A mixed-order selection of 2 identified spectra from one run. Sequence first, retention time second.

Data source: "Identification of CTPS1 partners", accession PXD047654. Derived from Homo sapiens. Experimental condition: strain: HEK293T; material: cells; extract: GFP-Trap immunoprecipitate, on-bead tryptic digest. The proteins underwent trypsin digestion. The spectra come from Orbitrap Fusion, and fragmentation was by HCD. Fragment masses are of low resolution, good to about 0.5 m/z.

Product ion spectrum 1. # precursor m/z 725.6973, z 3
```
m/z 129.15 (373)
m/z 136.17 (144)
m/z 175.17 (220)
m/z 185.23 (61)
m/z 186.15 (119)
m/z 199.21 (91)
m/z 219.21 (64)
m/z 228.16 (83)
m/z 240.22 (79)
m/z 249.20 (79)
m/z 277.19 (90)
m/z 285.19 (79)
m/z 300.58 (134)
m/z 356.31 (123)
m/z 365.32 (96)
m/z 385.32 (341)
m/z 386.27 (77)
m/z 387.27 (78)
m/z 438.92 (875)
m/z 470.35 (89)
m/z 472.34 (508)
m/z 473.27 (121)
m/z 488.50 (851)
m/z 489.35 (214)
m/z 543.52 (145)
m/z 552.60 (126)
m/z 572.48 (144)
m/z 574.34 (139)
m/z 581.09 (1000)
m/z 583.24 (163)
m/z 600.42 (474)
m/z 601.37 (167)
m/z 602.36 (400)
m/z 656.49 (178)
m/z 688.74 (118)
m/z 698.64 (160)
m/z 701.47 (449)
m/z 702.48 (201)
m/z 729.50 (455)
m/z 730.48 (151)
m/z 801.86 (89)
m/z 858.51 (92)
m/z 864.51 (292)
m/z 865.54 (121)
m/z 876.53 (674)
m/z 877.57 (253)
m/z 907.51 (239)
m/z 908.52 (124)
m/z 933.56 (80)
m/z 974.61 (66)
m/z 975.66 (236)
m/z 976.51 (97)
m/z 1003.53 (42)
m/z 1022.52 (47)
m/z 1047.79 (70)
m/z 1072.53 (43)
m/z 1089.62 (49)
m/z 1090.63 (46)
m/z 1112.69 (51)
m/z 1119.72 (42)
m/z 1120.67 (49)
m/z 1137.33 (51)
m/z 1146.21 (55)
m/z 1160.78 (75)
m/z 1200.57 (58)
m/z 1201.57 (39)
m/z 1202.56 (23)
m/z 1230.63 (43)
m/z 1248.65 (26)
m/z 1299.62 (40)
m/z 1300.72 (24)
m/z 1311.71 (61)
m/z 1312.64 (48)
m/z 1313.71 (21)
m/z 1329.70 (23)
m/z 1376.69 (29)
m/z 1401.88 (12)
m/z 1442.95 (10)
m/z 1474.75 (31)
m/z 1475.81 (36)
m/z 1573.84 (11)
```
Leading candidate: KSSGEIVYC(+47.98)GQVFEKSPLR (prob. 0.90)
Identified fragments:
y10^2+	581.09
y7^2+	438.92
y8^2+	488.50
y7	876.53
y4	472.34
y5	600.42
y6	729.50
b7	701.47
b6	602.36
y3	385.32
b8	864.51
y7 isotope	877.57
y8	975.66
y1	175.17
b7 isotope	702.48
y11^2+	656.49
y5 isotope	601.37
y6 isotope	730.48
y9-H2O^2+	543.52
Y immonium	136.17
a6	574.34
y9^2+	552.60
b8 isotope	865.54
y4 isotope	473.27
y8 isotope	976.51
y6^2+	365.32
y7-H2O	858.51
b2-NH3	199.21
b3-H2O	285.19
y3 isotope	386.27
y10	1160.78
y11	1311.71
b11	1200.57
y11 isotope	1312.64
b10	1072.53
b12	1299.62
b11 isotope	1201.57
y12 isotope	1475.81
y12	1474.75
b12 isotope	1300.72
y13	1573.84
RT (min): 53.1

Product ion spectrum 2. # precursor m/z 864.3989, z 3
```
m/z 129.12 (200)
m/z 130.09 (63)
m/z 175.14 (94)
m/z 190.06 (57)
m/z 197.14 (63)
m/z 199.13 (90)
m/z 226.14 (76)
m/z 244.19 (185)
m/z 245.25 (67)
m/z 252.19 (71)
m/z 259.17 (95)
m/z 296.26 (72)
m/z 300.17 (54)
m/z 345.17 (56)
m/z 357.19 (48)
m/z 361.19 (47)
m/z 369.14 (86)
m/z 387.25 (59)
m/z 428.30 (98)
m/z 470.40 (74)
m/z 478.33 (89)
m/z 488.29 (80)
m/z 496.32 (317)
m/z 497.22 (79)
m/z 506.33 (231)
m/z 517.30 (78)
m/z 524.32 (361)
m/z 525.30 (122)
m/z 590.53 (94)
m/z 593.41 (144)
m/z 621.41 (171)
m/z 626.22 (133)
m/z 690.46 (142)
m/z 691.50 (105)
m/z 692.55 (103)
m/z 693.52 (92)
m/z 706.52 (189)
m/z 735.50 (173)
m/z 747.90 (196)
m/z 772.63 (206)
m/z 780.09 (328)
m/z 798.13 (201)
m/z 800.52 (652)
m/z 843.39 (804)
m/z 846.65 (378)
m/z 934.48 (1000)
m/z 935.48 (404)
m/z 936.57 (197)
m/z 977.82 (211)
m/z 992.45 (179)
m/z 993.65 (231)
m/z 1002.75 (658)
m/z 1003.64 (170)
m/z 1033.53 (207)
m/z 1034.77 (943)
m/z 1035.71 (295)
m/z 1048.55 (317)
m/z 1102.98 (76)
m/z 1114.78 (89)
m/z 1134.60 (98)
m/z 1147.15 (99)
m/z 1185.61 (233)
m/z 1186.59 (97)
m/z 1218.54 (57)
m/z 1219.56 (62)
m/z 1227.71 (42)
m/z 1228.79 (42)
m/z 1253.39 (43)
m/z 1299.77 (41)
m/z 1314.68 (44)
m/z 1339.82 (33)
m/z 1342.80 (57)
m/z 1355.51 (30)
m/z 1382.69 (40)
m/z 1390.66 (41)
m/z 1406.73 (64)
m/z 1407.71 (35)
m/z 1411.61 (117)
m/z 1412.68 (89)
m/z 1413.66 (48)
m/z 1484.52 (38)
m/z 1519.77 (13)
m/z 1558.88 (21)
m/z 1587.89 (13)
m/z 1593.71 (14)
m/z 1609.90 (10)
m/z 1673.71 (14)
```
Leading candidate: PTTSHPVVVDM(+15.99)PEHNPGQMGGTMR (prob. 0.99)
Identified fragments:
y9	934.48
y19^2+	1034.77
y9 isotope	935.48
b5	524.32
y14^2+	780.09
a5	496.32
y10	1048.55
y11	1185.61
b5-H2O	506.33
b10	1033.53
b14^2+	772.63
y13^2+	706.52
b6	621.41
y11^2+ or a6	593.41
b5 isotope	525.30
y13	1411.61
b22-H2O^2+	1134.60
y11 isotope	1186.59
y1	175.14
b2	199.13
y13 isotope	1412.68
b4-H2O	369.14
b10^2+	517.30
y20^2+	1102.98
b13	1406.73
b4	387.25
b3	300.17
y12	1314.68
b13 isotope	1407.71
y14	1558.88
y15	1673.71
RT (min): 25.1